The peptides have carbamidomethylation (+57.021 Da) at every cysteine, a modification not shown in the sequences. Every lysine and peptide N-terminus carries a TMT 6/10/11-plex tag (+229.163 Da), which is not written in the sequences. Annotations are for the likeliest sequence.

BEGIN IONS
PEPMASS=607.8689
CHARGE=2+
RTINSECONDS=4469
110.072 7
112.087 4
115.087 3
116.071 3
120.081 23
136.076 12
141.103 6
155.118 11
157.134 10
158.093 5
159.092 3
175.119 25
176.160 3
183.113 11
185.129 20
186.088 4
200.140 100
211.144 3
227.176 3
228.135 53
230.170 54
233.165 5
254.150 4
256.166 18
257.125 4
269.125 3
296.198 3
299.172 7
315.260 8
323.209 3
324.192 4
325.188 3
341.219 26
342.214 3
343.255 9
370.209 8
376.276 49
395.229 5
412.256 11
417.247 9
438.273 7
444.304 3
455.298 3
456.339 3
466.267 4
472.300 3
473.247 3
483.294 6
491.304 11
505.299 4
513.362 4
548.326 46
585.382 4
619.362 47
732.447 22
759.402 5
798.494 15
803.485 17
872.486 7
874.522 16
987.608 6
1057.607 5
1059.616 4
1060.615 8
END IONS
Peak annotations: 175.119 [y1+ +R], 417.247 [y3+ +IE], 759.402 [y7+], 872.486 [y8+ +L], 343.255 [b1+ +I], 456.339 [b2+ +L], 513.362 [b3+ +G], 798.494 [b6+ +LGD], 158.093 [y1-NH3+], 315.260 [a1+], 112.087 [imm(R-NH3)], 230.170 [intact tag]
Peptide call: ILGLGDIER
Est. probability: 0.90
Elemental formula: C51[13C]4H96N13[15N]O16
Calculated mass: 1213.7233 Da
Mass error: -0.1 ppm
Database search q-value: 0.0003
Organism: Drosophila melanogaster
Measured neutral mass: 1213.723 Da

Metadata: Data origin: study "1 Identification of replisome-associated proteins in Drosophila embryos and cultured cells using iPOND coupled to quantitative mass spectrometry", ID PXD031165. Sample source (organism): Drosophila melanogaster. Conditions of this sample: extract: iPOND streptavidin pull-down of EdU-labelled nascent chromatin; multiplexed conditions: EdU pulse and thymidine chase replicates. Digestion enzyme: trypsin. For these spectra the fragmentation method was HCD.